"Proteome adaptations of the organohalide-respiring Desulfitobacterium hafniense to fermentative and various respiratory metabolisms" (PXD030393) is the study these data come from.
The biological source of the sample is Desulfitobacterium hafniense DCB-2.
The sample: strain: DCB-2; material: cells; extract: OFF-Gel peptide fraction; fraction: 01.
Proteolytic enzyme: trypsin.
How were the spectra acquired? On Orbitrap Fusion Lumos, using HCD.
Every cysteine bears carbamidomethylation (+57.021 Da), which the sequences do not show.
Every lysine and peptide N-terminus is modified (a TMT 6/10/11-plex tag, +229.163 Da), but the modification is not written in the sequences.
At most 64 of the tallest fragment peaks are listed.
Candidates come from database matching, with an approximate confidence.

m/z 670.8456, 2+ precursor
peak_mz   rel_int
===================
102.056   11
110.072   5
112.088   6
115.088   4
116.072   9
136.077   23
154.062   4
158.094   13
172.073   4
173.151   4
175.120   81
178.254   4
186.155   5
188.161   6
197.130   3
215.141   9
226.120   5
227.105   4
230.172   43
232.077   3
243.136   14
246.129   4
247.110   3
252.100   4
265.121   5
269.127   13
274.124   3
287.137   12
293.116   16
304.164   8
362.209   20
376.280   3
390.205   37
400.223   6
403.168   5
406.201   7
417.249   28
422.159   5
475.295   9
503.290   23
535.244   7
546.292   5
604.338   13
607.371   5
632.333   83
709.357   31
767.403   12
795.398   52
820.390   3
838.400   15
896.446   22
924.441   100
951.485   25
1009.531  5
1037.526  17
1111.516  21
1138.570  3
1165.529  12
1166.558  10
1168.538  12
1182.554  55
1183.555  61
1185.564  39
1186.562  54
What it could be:
1. CLEYEIER	very high
Precursor mass error: +9.1 ppm
Explained intensity: 68%
Bonds covered: 7 of 7
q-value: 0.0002
Stretches of unproven order: none
Peak identities: 175.120 (y1); 304.164 (y2); 417.249 (y3); 546.292 (y4); 709.357 (y5); 838.400 (y6); 951.485 (y7); 390.205 (b1); 503.290 (b2); 632.333 (b3); 795.398 (b4); 924.441 (b5); 1037.526 (b6); 158.094 (y1-NH3); 287.137 (y2-NH3); 400.223 (y3-NH3); 820.390 (y6-H2O); 362.209 (a1); 475.295 (a2); 604.338 (a3); 767.403 (a4); 896.446 (a5); 1009.531 (a6); 215.141 (internal LE-CO); 243.136 (internal LE); 265.121 (internal EY-CO); 293.116 (internal EY); 406.201 (internal LEY); 422.159 (internal EYE); 535.244 (internal LEYE); 102.056 (immonium E); 112.088 (immonium R-NH3); 136.077 (immonium Y); 230.172 (whole tag)